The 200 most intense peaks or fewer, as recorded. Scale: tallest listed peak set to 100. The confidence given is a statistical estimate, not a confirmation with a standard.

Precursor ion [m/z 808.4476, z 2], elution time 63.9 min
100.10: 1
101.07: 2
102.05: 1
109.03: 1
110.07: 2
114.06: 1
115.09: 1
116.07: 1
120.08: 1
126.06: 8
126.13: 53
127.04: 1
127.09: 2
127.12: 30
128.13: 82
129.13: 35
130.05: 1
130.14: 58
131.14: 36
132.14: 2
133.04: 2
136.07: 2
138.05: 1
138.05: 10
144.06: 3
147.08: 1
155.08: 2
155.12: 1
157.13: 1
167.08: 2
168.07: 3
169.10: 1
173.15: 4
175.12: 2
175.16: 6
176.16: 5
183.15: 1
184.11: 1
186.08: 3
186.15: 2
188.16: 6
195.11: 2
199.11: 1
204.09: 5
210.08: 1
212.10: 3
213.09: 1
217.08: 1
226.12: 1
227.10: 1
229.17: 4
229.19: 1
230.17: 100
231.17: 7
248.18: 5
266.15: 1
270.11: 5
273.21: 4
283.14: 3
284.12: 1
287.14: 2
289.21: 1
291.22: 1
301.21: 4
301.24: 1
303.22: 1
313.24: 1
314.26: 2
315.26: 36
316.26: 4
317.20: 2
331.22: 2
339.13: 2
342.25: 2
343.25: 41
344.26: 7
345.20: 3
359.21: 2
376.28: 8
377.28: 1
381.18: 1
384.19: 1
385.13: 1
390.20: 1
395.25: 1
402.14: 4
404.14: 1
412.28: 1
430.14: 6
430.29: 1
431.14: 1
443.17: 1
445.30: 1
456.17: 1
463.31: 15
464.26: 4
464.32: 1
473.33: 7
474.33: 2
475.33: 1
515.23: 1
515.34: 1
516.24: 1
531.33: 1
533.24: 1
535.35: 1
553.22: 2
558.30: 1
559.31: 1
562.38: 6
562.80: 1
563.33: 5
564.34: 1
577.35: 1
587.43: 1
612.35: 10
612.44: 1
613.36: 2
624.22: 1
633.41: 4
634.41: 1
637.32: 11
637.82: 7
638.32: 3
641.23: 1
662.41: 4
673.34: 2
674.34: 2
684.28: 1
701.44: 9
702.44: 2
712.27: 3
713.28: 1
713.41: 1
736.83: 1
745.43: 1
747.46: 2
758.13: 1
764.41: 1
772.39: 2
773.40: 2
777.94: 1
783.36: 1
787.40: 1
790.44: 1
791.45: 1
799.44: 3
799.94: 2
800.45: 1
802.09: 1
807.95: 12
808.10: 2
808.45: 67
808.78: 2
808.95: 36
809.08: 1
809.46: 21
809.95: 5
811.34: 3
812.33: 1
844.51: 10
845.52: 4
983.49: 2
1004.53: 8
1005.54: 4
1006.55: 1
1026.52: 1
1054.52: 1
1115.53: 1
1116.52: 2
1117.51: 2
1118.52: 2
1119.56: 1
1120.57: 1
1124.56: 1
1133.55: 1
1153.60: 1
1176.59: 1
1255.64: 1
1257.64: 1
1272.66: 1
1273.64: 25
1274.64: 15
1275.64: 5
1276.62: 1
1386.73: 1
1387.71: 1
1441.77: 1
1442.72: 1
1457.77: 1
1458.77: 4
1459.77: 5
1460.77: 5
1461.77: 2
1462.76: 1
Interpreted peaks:
m/z 376.28: y1
m/z 463.31: y2
m/z 562.38: y3
m/z 633.41: y4
m/z 747.46: y5
m/z 844.51: y6
m/z 1004.53: y7
m/z 1119.56: y8
m/z 1176.59: y9
m/z 1273.64: y10
m/z 637.32: y10^2+
m/z 343.25: b1
m/z 612.35: b4
m/z 772.39: b5
m/z 983.49: b7
m/z 1054.52: b8
m/z 1153.60: b9
m/z 445.30: y2-H2O
m/z 1255.64: y10-H2O
m/z 315.26: a1
m/z 1026.52: a8
m/z 799.44: prec-H2O^2+
m/z 808.45: prec^2+
m/z 270.11: int. PGD
m/z 283.14: int. PNA
m/z 430.14: int. PGDC[Carbamidomethyl]
m/z 443.17: int. C[Carbamidomethyl]PNA
m/z 641.23: int. PGDC[Carbamidomethyl]PN
m/z 133.04: immonium C(cam)
m/z 230.17: whole tag
m/z 126.13: reporter
m/z 127.12: reporter
m/z 128.13: reporter
m/z 129.13: reporter
m/z 130.14: reporter
m/z 131.14: reporter
m/z 132.14: reporter iso1
m/z 231.17: whole tag iso1
m/z 316.26: a1 iso1
m/z 344.26: b1 iso1
m/z 377.28: y1 iso1
m/z 431.14: int. PGDC[Carbamidomethyl] iso1
m/z 613.36: b4 iso1
m/z 634.41: y4 iso1
m/z 637.82: y10^2+ iso1
m/z 638.32: y10^2+ iso2
m/z 773.40: b5 iso1
m/z 799.94: prec-H2O^2+ iso1
m/z 808.95: prec^2+ iso1
m/z 845.52: y6 iso1
m/z 1005.54: y7 iso1
m/z 1006.55: y7 iso2
m/z 1120.57: y8 iso1
m/z 1274.64: y10 iso1
m/z 1275.64: y10 iso2
Top hit: [TMT6plex]-IPGDC[Carbamidomethyl]PNAVSK[TMT6plex]
Posterior probability: 0.99
Alternatives: nothing close
Modified residues: a TMT 6/10/11-plex tag on the N-terminus, carbamidomethylation on C5 and a TMT 6/10/11-plex tag on K11
Chemical formula: C64[13C]8H120N16[15N]2O21S
Calculated mass: 1614.8805 Da
Precursor error: +0.1 ppm
Bonds covered: 10 of 10
Source protein: VWFD domain-containing protein (F6WJD5)
Taxon: Equus caballus
Residues the ladder does not order: none

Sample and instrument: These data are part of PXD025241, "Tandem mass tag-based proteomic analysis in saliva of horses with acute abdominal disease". Source species: Equus caballus. The study asks how the salivary proteome of horses changes with acute abdominal disease, to find possible biomarkers. Saliva from diseased horses and healthy horses was labelled with TMT 6-plex and run in multiplexed sets, each containing a pooled internal standard. Experimental condition: material: saliva; mixed conditions: acute abdominal disease and healthy horses with pooled internal standard. The protease here was trypsin. Instrument = Q Exactive Plus.